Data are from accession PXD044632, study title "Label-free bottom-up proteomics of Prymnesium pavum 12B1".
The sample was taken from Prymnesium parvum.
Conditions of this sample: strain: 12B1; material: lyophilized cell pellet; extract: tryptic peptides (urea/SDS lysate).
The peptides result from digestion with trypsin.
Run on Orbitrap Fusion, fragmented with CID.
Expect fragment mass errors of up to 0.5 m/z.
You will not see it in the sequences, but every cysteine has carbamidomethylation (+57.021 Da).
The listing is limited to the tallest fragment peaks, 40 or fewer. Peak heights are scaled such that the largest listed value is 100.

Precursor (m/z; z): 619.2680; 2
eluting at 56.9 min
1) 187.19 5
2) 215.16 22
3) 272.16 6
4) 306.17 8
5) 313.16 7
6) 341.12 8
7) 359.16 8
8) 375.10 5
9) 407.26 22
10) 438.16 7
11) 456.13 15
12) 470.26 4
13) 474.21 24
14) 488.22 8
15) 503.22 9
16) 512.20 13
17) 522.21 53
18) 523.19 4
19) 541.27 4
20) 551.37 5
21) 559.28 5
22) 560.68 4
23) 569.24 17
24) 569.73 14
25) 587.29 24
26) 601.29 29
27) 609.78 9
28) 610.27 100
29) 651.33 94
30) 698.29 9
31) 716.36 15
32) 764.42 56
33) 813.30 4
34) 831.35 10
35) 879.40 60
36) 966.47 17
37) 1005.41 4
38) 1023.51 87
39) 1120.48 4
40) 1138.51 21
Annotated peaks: 306.17 is y2 +MR, 407.26 is y3 +T, 522.21 is y4 +D, 651.33 is y5 +E, 764.42 is y6 +L, 879.40 is y7 +D, 966.47 is y8 +S, 1023.51 is y9 +G, 512.20 is y9²⁺, 1138.51 is y10 +D, 569.73 is y10²⁺, 215.16 is b2 +VD, 272.16 is b3 +G, 359.16 is b4 +S, 474.21 is b5 +D, 587.29 is b6 +L, 716.36 is b7 +E, 831.35 is b8 +D, 1005.41 is y9-H2O, 503.22 is y9-H2O²⁺, 1120.48 is y10-H2O, 560.68 is y10-H2O²⁺, 341.12 is b4-H2O, 456.13 is b5-H2O, 569.24 is b6-H2O, 698.29 is b7-H2O, 813.30 is b8-H2O, 187.19 is a2, 559.28 is a6, 610.27 is precursor-H2O²⁺, 523.19 is y4 isotope
Call: VDGSDLEDTMR - 0.99
Molecular formula: C48H80N14O22S
Calculated mass: 1236.5292 Da
Precursor error: -6.3 ppm
Intensity explained: 90%
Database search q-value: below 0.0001
Species: Prymnesium parvum